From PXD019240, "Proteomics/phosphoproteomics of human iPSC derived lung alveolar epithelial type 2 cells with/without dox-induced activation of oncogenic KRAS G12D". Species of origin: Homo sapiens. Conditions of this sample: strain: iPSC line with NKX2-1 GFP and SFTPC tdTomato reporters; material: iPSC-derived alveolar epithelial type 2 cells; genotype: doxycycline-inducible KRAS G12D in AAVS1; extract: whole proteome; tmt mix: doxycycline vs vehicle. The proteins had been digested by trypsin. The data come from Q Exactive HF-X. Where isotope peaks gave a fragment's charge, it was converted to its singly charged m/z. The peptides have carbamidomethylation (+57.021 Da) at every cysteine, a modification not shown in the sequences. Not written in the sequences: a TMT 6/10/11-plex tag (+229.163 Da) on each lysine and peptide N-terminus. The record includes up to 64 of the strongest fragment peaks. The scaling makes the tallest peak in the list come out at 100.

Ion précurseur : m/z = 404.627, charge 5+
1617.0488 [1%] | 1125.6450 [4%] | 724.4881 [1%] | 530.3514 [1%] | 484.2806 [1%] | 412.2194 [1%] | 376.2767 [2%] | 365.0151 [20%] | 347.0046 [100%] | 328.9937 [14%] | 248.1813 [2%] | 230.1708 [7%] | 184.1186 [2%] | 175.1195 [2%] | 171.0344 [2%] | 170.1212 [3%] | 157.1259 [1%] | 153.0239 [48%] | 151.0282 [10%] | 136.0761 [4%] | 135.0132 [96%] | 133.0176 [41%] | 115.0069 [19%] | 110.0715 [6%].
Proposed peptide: HKETGNHYAM[Oxidation]K
ID confidence: high, 90%
Mods: oxidation on M10; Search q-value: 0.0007; Protein match: cAMP-dependent protein kinase catalytic subunit alpha (PRKACA, P17612); Protein positions: 63-73; Taxon: Homo sapiens; Observed mass: 2018.099 Da; Stretches of unproven order: E3-N6, H7-M10
Identified fragments:
1617.0488 [1%] <unknown> | 1125.6450 [4%] <b(6)> | 724.4881 [1%] <b(2)> | 530.3514 [1%] <y(3)-64> | 484.2806 [1%] <unknown> | 412.2194 [1%] <unknown> | 376.2767 [2%] <y(1)> | 365.0151 [20%] <unknown> | 347.0046 [100%] <unknown> | 328.9937 [14%] <unknown> | 248.1813 [2%] <unknown> | 230.1708 [7%] <cleaved tag> | 184.1186 [2%] <b(1)^2> | 175.1195 [2%] <unknown> | 171.0344 [2%] <unknown> | 170.1212 [3%] <unknown> | 157.1259 [1%] <unknown> | 153.0239 [48%] <unknown> | 151.0282 [10%] <unknown> | 136.0761 [4%] <Imm-Y> | 135.0132 [96%] <unknown> | 133.0176 [41%] <unknown> | 115.0069 [19%] <unknown> | 110.0715 [6%] <Imm-H>.